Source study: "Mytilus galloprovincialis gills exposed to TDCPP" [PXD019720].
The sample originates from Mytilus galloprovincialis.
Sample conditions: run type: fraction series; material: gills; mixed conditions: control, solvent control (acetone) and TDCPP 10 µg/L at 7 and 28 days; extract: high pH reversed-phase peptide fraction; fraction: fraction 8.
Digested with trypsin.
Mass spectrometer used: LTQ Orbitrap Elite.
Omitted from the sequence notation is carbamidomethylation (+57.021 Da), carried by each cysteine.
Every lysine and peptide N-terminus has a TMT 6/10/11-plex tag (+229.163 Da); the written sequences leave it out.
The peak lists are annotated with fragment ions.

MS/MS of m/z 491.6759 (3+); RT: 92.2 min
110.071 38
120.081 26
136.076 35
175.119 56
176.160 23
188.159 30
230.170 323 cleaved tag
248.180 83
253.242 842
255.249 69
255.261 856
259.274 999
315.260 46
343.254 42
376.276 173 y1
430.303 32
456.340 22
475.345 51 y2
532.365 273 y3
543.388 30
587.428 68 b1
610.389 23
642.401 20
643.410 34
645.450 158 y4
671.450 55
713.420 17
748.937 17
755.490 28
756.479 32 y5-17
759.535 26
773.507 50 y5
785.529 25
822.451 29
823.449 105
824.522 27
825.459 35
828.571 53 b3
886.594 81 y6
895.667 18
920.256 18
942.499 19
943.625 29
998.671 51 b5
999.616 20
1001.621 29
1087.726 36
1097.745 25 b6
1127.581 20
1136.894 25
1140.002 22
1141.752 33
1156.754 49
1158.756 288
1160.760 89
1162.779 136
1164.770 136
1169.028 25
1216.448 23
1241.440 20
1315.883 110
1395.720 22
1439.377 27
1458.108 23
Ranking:
1. KLQIGVK (prob. 99%)
PTMs: only the fixed ones | Formula: C60[13C]12H128N13[15N]3O15 | Share of listed intensity explained: 21% | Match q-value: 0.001 | Observed mass: 1472.006 Da